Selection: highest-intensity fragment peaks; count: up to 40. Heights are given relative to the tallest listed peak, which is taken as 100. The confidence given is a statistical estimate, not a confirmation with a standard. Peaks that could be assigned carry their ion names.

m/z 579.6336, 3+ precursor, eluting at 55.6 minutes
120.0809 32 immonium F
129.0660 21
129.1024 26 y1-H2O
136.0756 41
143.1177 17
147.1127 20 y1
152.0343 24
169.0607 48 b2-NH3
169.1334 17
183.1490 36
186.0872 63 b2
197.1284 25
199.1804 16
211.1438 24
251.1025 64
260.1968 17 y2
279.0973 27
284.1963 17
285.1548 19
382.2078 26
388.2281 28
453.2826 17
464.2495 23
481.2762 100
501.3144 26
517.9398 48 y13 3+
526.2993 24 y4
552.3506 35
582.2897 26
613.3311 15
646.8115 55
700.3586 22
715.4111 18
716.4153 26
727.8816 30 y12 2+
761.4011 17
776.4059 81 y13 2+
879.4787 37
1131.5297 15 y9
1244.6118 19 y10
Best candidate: GQPPIIDDDFLHEIK - 99%
Molecular formula: C79H121N19O25 | Calculated monoisotopic mass: 1735.8781 Da | Matched intensity: 34% | Bonds covered: 7 of 14 | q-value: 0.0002 | Protein: Nuclear migration protein nudC (PSYICH_LOCUS6751, A0A9P0CSQ3) | Measured neutral mass: 1735.879 Da | Residues whose order the peaks leave open: G1-Q2, P4-I5, D7-L11, H12-E13

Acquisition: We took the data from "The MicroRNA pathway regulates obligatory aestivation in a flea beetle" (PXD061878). The sample was prepared from Psylliodes chrysocephalus. Digestion enzyme: trypsin. For these measurements the instrument was Q Exactive and fragmentation was done by HCD.